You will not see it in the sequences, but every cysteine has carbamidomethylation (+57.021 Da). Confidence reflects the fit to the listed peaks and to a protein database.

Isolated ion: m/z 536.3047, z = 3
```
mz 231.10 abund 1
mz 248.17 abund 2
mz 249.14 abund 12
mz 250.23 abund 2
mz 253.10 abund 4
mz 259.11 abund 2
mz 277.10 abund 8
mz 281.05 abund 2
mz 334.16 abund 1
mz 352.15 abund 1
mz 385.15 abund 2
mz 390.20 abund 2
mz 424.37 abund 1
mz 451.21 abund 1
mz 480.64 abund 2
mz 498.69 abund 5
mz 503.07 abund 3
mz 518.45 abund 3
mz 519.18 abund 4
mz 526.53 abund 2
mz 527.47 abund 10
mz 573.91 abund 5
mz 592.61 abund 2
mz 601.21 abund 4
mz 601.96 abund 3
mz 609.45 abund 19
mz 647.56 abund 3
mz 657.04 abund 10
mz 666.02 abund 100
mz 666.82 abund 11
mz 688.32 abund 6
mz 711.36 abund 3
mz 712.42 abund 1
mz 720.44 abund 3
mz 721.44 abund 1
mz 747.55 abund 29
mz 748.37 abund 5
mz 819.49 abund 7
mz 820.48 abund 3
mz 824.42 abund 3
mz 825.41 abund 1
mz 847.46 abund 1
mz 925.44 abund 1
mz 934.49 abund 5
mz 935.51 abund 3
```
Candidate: LYEQILAENEK(+8.01)LK(+8.01) 75%
Precursor neutral mass: 1605.892 Da
Annotated peaks:
249.14 a2+
277.10 b2+
657.04 y11-H2O++
666.02 y11++
747.55 y12++

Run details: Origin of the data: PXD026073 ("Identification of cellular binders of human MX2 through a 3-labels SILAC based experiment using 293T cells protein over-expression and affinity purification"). The sample was sourced from Homo sapiens. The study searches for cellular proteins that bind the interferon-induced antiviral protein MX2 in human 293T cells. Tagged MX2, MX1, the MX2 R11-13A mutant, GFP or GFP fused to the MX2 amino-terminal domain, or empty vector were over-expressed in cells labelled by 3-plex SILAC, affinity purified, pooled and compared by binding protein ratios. enzyme=trypsin. The experiment used LTQ Orbitrap Velos as its mass spectrometer. Expect fragment mass errors of up to 0.5 m/z.